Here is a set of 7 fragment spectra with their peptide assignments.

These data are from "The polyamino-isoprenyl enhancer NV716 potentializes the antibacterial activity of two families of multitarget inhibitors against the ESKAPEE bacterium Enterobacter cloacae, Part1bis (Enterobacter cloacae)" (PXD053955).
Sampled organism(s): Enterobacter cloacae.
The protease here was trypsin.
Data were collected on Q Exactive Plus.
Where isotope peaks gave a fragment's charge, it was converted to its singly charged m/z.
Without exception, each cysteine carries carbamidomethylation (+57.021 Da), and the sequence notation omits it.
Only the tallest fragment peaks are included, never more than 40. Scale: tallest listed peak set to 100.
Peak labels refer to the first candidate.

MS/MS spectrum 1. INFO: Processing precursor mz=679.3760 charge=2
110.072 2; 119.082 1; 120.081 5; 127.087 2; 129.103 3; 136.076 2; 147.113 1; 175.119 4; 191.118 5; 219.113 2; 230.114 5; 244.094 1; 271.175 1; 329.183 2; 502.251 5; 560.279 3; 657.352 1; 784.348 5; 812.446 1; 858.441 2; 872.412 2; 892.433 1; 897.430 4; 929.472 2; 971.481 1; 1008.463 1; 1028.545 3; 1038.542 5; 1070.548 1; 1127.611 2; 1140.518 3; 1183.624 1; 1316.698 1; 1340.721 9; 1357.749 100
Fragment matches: 175.119 = y1, 872.412 = b7, 971.481 = b8, 1070.548 = b9, 1183.624 = b10, 271.175 = y2-NH3, 1357.749 = precursor
Suggested sequence: RDEQTLEVVLR
Probability: 90%
Precursor error: +1.0 ppm
Precursor neutral mass: 1356.737 Da

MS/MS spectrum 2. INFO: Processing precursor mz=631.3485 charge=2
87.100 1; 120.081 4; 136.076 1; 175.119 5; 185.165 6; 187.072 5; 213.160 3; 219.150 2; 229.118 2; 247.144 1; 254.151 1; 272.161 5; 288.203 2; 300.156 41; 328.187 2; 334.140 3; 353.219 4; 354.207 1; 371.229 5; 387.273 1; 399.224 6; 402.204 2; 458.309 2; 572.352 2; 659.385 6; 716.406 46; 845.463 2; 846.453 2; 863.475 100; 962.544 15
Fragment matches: 175.119 = y1, 288.203 = y2, 387.273 = y3, 458.309 = y4, 572.352 = y5, 659.385 = y6, 716.406 = y7, 863.475 = y8, 962.544 = y9, 187.072 = b2, 300.156 = b3, 399.224 = b4, 845.463 = y8-H2O, 846.453 = y8-NH3, 272.161 = a3, 371.229 = a4, 185.165 = internal LV-CO, 213.160 = internal LV, 219.150 = internal VF-CO, 229.118 = internal DL, 247.144 = internal VF, 328.187 = internal DLV, 120.081 = imm(F)
Suggested sequence: ADLVFGSNAVLR
Probability: 99%
Precursor error: -0.1 ppm
Precursor neutral mass: 1260.682 Da

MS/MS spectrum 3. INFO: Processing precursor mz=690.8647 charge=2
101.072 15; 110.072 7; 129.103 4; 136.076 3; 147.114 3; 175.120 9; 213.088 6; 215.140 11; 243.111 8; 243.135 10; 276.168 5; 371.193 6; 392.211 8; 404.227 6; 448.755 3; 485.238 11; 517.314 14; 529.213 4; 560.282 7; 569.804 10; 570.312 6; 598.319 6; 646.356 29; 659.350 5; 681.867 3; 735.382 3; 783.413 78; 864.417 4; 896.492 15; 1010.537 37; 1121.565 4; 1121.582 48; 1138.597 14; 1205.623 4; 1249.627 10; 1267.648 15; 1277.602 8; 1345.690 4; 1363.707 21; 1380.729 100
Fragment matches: 175.120 = y1, 276.168 = y2, 404.227 = y3, 517.314 = y4, 646.356 = y5, 783.413 = y6, 392.211 = y6²⁺, 896.492 = y7, 448.755 = y7²⁺, 1010.537 = y8, 1138.597 = y9, 569.804 = y9²⁺, 1267.648 = y10, 243.135 = b2, 371.193 = b3, 485.238 = b4, 598.319 = b5, 735.382 = b6, 864.417 = b7, 1121.565 = y9-NH3, 1249.627 = y10-H2O, 215.140 = a2, 681.867 = precursor-H2O²⁺, 1380.729 = precursor, 243.111 = internal QN, 101.072 = imm(Q), 110.072 = imm(H)
Suggested sequence: LEQNIHELQTR
Probability: 99%
Precursor error: -0.6 ppm
Taxon: Enterobacter cloacae
Precursor neutral mass: 1379.715 Da

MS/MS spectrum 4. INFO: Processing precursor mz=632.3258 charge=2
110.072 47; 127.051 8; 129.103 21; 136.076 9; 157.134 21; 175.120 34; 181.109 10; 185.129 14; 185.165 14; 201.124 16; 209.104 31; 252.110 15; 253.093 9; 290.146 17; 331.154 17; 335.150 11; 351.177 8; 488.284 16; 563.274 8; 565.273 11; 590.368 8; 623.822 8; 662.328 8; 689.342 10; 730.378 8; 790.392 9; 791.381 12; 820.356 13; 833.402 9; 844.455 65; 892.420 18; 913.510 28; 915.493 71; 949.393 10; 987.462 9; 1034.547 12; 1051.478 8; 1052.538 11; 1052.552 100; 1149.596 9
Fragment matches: 175.120 = y1, 488.284 = y4, 844.455 = y8, 915.493 = y9, 1052.552 = y10, 1149.596 = y11, 1034.547 = y10-H2O, 331.154 = b3-H2O, 157.134 = internal AL-CO, 181.109 = internal HA-CO, 185.129 = internal AL, 209.104 = internal HA, 110.072 = imm(H)
Suggested sequence: NPHAGALDAIER
Probability: 99%
Precursor error: +0.2 ppm
Taxon: Enterobacter cloacae
Precursor neutral mass: 1262.637 Da

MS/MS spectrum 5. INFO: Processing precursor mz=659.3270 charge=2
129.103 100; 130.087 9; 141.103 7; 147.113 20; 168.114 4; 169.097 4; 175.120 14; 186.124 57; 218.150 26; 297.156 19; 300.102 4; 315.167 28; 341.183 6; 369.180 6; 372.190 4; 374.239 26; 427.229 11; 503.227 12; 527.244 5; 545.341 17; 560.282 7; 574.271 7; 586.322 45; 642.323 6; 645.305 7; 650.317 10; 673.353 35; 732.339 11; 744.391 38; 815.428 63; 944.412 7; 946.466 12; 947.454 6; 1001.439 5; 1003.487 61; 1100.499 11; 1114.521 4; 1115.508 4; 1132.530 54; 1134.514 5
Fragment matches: 147.113 = y1, 218.150 = y2, 374.239 = y4, 586.322 = y6, 673.353 = y7, 744.391 = y8, 815.428 = y9, 946.466 = y10, 1003.487 = y11, 1132.530 = y12, 186.124 = b2, 315.167 = b3, 372.190 = b4, 503.227 = b5, 574.271 = b6, 645.305 = b7, 732.339 = b8, 944.412 = b10, 1001.439 = b11, 1100.499 = b12, 129.103 = y1-H2O, 130.087 = y1-NH3, 1114.521 = y12-H2O, 1115.508 = y12-NH3, 168.114 = b2-H2O, 169.097 = b2-NH3, 297.156 = b3-H2O, 650.317 = precursor-H2O²⁺, 369.180 = internal PDGV
Suggested sequence: GKEGMAASPDGVAK
Probability: 99%
Precursor error: -0.0 ppm
Precursor neutral mass: 1316.639 Da

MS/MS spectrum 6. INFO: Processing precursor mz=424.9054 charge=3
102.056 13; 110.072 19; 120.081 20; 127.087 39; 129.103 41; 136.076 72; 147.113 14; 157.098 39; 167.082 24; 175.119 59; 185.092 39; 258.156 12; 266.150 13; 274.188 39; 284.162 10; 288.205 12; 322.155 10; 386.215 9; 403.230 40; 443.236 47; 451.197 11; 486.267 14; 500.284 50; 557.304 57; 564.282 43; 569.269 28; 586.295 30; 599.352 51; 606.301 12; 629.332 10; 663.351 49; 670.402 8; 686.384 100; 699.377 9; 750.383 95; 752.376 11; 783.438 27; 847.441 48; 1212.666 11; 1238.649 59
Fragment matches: 175.119 = y1, 486.267 = b5, 557.304 = b6, 699.377 = b8, 500.284 = y5-NH3
Suggested sequence: KAQSAAAAGAAISR
Probability: 90%
Precursor error: -0.2 ppm
Taxon: Enterobacter cloacae
Precursor neutral mass: 1271.694 Da

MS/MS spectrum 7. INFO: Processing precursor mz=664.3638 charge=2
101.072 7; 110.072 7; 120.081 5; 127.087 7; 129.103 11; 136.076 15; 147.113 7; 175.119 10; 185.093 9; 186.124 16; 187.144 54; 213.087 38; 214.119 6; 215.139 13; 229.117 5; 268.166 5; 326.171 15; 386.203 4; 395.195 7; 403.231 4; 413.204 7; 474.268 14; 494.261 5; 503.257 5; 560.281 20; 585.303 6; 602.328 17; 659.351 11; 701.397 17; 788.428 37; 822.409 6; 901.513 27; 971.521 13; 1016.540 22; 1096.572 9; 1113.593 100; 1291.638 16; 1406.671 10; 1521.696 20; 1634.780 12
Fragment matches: 147.113 = y1, 403.231 = y3, 474.268 = y4, 602.328 = y5, 701.397 = y6, 788.428 = y7, 901.513 = y8, 1016.540 = y9, 1113.593 = y10, 215.139 = b2, 129.103 = y1-H2O, 386.203 = y3-NH3, 585.303 = y5-NH3, 1096.572 = y10-NH3, 187.144 = a2, 185.093 = internal PD-CO, 213.087 = internal PD, 229.117 = internal DL, 326.171 = internal LPD, 413.204 = internal PDLS, 101.072 = imm(Q)
Suggested sequence: TLPDLSVQAQQK
Probability: 99%
Precursor error: -1.0 ppm
Taxon: Enterobacter cloacae
Precursor neutral mass: 1326.713 Da